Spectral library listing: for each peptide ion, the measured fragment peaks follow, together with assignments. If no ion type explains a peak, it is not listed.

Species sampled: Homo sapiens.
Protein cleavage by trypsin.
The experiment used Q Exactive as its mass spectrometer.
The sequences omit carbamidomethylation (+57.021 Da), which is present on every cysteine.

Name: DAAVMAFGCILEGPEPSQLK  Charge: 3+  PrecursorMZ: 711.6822
120.0808 9 imm(F)
133.0426 5 imm(C(cam))
147.1124 6 y1
155.0815 7 internal GP
159.0762 20 a2
187.0713 65 b2
199.1066 3 internal PE-28
218.0580 6 internal GC
227.1012 8 internal PE
227.1756 5 internal IL
242.1500 6 internal QL
258.1083 86 b3
274.1209 7 internal CI
295.1390 6 internal PSQ-18
313.1494 21 internal PSQ
329.1821 9 a4
331.1431 5 internal GCI
357.1753 23 b4
365.1269 7 internal FGC
399.7195 7 y7^2
426.2342 6 internal PSQL
488.2153 6 b5
559.2530 8 b6
572.3384 100 y5
798.4366 39 y7
855.4544 82 y8
984.4992 30 y9
1097.5865 22 y10
Confidence in the match: near certain

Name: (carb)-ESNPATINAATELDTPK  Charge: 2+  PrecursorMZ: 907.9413
130.0852 3 y1-17
141.1017 9 internal PA-28
145.0606 19 a1
147.1122 6 y1
169.0971 16 internal PA
173.0554 64 b1
202.0817 8 internal SN
212.1022 4 internal NP
226.1538 8 y2-18
242.0764 8 b2-18
244.1651 32 y2
252.1336 41 internal PAT-18
257.1234 2 internal NAA
260.0872 6 b2
270.1438 25 internal PAT
345.2124 24 y3
356.1192 27 b3-18
370.1714 2 internal SNPA
374.1296 21 b3
442.2289 5 y4-18
454.1523 4 b4-17
460.2392 11 y4
471.1800 12 b4
497.2711 6 internal PATIN
525.1937 15 b5-17
542.2170 5 b5
568.3052 5 internal PATINA
573.3228 14 y5
625.2538 20 b6-18
702.3669 14 y6
712.3735 26 y14-18^2
721.3823 22 y14^2
803.4124 26 y7
874.4503 32 y8
945.4850 30 y9
1059.5299 100 y10
1172.6135 38 y11
1255.6396 4 y12-18
1273.6635 46 y12
1344.6964 14 y13
1441.7472 36 y14
Confidence in the match: very likely

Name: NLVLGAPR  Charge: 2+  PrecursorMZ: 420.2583
141.1020 3 internal AP-28
158.0922 3 y1-17
169.0965 6 internal AP
175.1189 11 y1
200.1387 12 a2
200.6182 14 y4^2
213.1596 9 internal LV
226.1197 2 internal GAP
228.1340 72 b2
299.2078 8 a3
327.2018 21 b3
383.2034 17 y4-17
400.2296 100 y4
513.3132 72 y5
612.3817 54 y6
725.4692 8 y7
Confidence in the match: near certain